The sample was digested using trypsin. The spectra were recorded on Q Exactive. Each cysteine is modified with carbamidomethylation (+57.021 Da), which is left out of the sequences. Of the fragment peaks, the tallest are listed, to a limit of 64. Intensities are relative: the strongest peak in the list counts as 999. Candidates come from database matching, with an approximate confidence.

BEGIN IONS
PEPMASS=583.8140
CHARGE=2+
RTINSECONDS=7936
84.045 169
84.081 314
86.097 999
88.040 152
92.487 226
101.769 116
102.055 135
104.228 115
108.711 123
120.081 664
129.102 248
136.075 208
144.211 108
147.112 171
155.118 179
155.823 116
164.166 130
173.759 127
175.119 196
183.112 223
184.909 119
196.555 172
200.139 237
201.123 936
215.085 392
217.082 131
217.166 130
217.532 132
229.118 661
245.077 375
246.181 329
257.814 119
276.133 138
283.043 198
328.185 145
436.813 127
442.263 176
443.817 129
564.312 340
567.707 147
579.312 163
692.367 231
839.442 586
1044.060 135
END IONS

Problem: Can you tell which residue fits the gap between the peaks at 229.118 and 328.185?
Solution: The step is 99.067; valine (V) has residue mass 99.068 and matches it.

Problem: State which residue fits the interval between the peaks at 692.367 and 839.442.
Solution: Subtraction gives 147.075, which matches the residue mass of phenylalanine (F) (147.068).

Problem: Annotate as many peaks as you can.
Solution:
175.119 → y(1) +R
564.312 → y(4) +FIE
692.367 → y(5) +Q
839.442 → y(6) +F
229.118 → b(2) +DL
328.185 → b(3) +V
88.040 → a(1)
201.123 → a(2)
276.133 → int FQ
84.045 → immonium E-H2O
86.097 → immonium L/I
102.055 → immonium E
120.081 → immonium F

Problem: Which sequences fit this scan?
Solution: DLVFQFIER
Estimated confidence: 0.99

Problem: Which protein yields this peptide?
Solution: Leucine--tRNA ligase, cytoplasmic (LARS1, A0A671UWT6), residues 856 to 864.